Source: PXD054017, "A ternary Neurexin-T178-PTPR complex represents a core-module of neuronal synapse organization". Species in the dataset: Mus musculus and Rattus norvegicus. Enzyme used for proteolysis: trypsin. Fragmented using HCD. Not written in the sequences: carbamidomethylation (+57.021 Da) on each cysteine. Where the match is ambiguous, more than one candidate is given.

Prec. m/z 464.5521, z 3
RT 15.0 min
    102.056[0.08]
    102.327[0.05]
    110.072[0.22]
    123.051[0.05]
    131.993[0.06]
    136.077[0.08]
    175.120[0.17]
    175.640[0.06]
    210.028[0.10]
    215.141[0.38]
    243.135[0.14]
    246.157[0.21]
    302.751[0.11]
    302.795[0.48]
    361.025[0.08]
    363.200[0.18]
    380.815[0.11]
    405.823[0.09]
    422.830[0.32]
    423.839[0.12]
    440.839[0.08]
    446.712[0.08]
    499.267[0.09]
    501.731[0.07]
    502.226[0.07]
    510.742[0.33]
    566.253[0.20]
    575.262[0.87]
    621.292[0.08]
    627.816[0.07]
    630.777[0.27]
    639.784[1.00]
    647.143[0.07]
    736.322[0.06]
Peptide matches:
1. LEEQRDEETSR | firm
Elemental formula: C54H90N18O25
Precursor mass error: +1.4 ppm
Intensity explained: 61%
From protein: Unconventional myosin-XVIIIa (Myo18a, D3ZFD0)
Taxon: Rattus norvegicus
Order taken from the database: R5-D6, T9-S10
Interpreted peaks: [(639.784, "y10++"), (575.262, "y9++"), (215.141, "a2"), (510.742, "y8++"), (630.777, "y10-H2O++"), (566.253, "y9-H2O++"), (363.200, "y3"), (175.120, "y1"), (243.135, "b2"), (102.056, "Imm-E"), (446.712, "y7++"), (621.292, "y5"), (501.731, "y8-H2O++"), (502.226, "y8-NH3++")]